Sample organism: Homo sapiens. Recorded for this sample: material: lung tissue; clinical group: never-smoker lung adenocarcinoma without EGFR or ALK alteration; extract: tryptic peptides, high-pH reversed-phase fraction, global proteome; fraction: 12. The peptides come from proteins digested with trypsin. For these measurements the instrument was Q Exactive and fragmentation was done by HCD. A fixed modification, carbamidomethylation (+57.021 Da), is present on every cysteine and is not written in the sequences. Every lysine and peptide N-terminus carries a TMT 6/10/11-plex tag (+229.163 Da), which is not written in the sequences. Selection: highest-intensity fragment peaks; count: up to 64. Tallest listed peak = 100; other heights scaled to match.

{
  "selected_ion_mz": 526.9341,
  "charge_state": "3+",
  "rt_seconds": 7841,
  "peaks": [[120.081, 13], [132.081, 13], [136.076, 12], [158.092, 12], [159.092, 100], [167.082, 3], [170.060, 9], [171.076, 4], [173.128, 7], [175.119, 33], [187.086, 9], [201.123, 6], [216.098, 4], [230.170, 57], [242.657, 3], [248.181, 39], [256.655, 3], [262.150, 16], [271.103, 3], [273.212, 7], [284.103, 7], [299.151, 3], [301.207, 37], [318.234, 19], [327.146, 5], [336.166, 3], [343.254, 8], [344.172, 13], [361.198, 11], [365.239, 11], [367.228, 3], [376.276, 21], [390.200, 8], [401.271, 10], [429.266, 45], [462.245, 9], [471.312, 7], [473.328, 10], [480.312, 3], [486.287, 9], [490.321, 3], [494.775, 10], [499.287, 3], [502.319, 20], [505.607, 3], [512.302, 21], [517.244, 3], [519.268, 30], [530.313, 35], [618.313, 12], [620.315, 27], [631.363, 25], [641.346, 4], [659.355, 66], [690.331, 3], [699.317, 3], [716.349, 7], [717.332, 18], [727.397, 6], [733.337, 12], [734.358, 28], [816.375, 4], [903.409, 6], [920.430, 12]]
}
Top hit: AQTEWNTGTWR
Estimated confidence: high, 99%
Chemical formula: C67[13C]4H104N19[15N]O21; Calculated monoisotopic mass: 1577.7789 Da; Precursor mass error: +1.0 ppm; Matched intensity: 67%; Cleavages seen: 10 of 10; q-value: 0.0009; Precursor neutral mass: 1577.780 Da
Peak labels: 158.092 [y(1)-NH3], 159.092 [imm(W)], 175.119 [y(1)], 216.098 [int(NT)], 230.170 [whole tag], 273.212 [a(1)], 301.207 [b(1)], 344.172 [y(2)-NH3], 361.198 [y(2)], 401.271 [a(2)], 429.266 [b(2)], 462.245 [y(3)], 502.319 [a(3)], 512.302 [b(3)-H2O], 519.268 [y(4)], 530.313 [b(3)], 620.315 [y(5)], 631.363 [a(4)], 641.346 [b(4)-H2O], 659.355 [b(4)], 716.349 [y(6)-H2O], 717.332 [y(6)-NH3], 734.358 [y(6)], 903.409 [y(7)-NH3], 920.430 [y(7)]